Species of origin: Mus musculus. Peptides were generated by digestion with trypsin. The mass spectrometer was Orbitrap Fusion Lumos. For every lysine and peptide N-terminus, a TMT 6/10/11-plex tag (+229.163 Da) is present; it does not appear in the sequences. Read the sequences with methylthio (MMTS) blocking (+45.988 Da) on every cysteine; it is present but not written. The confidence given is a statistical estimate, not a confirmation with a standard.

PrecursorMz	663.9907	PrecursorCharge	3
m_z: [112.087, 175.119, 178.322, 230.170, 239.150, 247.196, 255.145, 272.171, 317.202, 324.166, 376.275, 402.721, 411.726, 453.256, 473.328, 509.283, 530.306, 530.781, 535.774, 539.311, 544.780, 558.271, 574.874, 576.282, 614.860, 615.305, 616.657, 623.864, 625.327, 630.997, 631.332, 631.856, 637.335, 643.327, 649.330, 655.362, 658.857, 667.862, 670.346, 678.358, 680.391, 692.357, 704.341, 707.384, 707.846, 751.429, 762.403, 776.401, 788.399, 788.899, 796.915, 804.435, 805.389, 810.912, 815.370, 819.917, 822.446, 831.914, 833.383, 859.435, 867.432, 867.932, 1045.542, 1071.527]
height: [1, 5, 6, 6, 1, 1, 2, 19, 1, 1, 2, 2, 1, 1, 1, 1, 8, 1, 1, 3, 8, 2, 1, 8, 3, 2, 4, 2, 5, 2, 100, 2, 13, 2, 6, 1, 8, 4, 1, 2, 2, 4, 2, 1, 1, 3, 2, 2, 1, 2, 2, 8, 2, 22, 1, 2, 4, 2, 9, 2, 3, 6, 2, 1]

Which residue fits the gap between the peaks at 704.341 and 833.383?
The spacing of 129.042 matches glutamate (E), whose residue mass is 129.043.

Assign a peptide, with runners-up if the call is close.
SGSDAGEVRPPTPAS[Phospho]PR (confidence 0.98)

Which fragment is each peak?
175.119 [y1+], 272.171 [y2+], 707.846 [y13++], 317.202 [b1+], 576.282 [b4+], 704.341 [b6+], 833.383 [b7+], 544.780 [b9++], 692.357 [b12++], 776.401 [b14++], 255.145 [y2-NH3+], 509.283 [y5-H3PO4+], 707.384 [y7-H3PO4+], 804.435 [y8-H3PO4+], 402.721 [y8-H3PO4++], 530.306 [y10-H3PO4++], 658.857 [y13-H3PO4++], 788.399 [y16-H3PO4++], 558.271 [b4-H2O+], 815.370 [b7-H2O+], 1071.527 [b9-NH3+], 535.774 [b9-H2O++], 810.912 [b15-H3PO4++], 859.435 [b16-H3PO4++], 805.389 [a7+], 631.332 [prec-H3PO4+++], 112.087 [Imm-R-NH3], 230.170 [tag ion], 788.899 [y16-H3PO4++ isotope]